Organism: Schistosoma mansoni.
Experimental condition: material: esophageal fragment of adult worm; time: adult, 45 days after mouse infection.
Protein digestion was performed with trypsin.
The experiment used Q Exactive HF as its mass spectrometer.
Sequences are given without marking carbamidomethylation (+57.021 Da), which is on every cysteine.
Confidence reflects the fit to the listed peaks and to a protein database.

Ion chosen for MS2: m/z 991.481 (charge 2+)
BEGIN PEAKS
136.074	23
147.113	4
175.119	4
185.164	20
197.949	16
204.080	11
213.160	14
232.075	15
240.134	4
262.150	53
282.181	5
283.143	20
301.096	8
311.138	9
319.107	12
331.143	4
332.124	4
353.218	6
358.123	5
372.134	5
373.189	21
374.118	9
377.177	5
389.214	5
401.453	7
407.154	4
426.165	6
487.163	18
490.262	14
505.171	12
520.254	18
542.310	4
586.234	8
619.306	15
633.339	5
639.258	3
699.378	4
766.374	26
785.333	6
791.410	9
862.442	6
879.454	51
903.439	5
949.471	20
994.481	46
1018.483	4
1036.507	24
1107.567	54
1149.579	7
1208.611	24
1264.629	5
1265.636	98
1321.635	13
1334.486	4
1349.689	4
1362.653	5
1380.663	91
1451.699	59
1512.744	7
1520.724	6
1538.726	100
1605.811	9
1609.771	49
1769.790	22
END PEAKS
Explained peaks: 175.119: y1, 262.150: y2, 377.177: y3, 490.262: y4, 619.306: y5, 766.374: y6, 879.454: y7, 994.481: y8, 1107.567: y9, 1208.611: y10, 1265.636: y11, 1380.663: y12, 1451.699: y13, 1538.726: y14, 1609.771: y15, 1769.790: y16, 213.160: b2, 373.189: b3, 1362.653: y12-H2O, 1520.724: y14-H2O, 185.164: a2, 204.080: int(CA-CO), 232.075: int(CA), 301.096: int(CAS-H2O), 319.107: int(CAS), 331.143: int(VCA)
Putative peptide: IVCASADGTLDLFELDSR
Confidence: high, 99%
Lower-ranked matches: none in contention
Modifications: only the fixed ones
Formula: C84H136N22O31S
Cleavages seen: 16 of 17
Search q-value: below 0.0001
Organism: Schistosoma mansoni
Order taken from the database: I1-V2